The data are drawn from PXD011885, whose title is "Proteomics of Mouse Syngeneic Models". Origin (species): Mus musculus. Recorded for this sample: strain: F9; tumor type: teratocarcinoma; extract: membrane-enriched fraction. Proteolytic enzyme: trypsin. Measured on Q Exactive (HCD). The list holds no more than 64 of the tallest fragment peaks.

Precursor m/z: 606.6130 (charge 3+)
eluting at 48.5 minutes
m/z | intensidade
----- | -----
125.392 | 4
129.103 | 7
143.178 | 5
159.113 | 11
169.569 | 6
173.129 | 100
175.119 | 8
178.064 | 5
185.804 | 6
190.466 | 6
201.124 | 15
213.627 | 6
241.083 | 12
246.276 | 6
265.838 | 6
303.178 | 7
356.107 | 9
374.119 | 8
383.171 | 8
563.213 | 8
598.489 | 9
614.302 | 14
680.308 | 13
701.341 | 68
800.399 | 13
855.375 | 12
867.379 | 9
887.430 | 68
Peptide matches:
1) SIEEEEDVSVSSSHQR, 99%
Formula: C72H116N22O33
Explained intensity: 72%
Cleavages seen: 8 of 15
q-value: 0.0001
Protein match: Transport and Golgi organization protein 1 homolog (Mia3, Q8BI84)
Location: 395-410
Protein's organism: Mus musculus
Measured neutral mass: 1816.817 Da
What each peak is: 173.13: a2, 175.12: y1, 201.12: b2, 303.18: y2, 356.11: internal EED-H2O, 374.12: internal EED, 614.30: y5, 680.31: y12^2, 701.34: y6, 800.40: y7, 887.43: y8